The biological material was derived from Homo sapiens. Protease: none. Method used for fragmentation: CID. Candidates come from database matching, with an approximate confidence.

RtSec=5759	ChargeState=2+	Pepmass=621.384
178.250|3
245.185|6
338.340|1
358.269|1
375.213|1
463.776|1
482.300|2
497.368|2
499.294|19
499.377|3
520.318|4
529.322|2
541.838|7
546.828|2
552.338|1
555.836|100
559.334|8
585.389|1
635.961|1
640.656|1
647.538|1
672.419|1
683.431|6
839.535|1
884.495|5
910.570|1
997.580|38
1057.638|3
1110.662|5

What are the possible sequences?
ALFARPDLLLL, probability 99%

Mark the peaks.
245.185	y2
358.269	y3
375.213	FAR internal
499.294	b9²⁺
520.318	y9-H2O²⁺
529.322	y9²⁺
546.828	b10-H2O²⁺
552.338	PDLLL internal
555.836	b10²⁺
559.334	b5
683.431	y6
839.535	y7
884.495	b8
910.570	y8
997.580	b9
1057.638	y9
1110.662	b10

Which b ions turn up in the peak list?
b5, b8, b9 and b10.

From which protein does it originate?
ATP-binding cassette sub-family F member 3 (ABCF3, Q9NUQ8), residues 341 to 351.